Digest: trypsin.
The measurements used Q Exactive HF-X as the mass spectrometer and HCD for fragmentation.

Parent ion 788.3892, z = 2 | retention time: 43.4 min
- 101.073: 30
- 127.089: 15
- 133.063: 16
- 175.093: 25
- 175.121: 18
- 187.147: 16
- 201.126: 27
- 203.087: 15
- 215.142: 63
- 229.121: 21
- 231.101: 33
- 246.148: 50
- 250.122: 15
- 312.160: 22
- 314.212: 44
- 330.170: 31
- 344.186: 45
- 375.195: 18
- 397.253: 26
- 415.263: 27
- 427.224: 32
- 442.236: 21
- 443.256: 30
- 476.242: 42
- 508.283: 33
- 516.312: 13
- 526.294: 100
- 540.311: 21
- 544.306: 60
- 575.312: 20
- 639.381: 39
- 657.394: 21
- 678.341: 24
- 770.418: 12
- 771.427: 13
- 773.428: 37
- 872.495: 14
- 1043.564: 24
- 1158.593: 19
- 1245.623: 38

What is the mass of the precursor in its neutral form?
The value is 1574.764 Da, the product of (m/z − 1.00728) and 2.

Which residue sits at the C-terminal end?
Arginine, written R.

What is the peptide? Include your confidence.
AMQSDGNVDLEQLR
P(correct): 99%

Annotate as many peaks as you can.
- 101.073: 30 [immonium Q]
- 127.089: 15 [?]
- 133.063: 16 [?]
- 175.093: 25 [a2]
- 175.121: 18 [y1]
- 187.147: 16 [?]
- 201.126: 27 [?]
- 203.087: 15 [b2]
- 215.142: 63 [?]
- 229.121: 21 [?]
- 231.101: 33 [?]
- 246.148: 50 [?]
- 250.122: 15 [?]
- 312.160: 22 [?]
- 314.212: 44 [?]
- 330.170: 31 [?]
- 344.186: 45 [?]
- 375.195: 18 [?]
- 397.253: 26 [?]
- 415.263: 27 [?]
- 427.224: 32 [?]
- 442.236: 21 [?]
- 443.256: 30 [?]
- 476.242: 42 [?]
- 508.283: 33 [?]
- 516.312: 13 [?]
- 526.294: 100 [?]
- 540.311: 21 [?]
- 544.306: 60 [?]
- 575.312: 20 [?]
- 639.381: 39 [?]
- 657.394: 21 [?]
- 678.341: 24 [y12-H2O 2+]
- 770.418: 12 [?]
- 771.427: 13 [?]
- 773.428: 37 [y6]
- 872.495: 14 [y7]
- 1043.564: 24 [y9]
- 1158.593: 19 [y10]
- 1245.623: 38 [y11]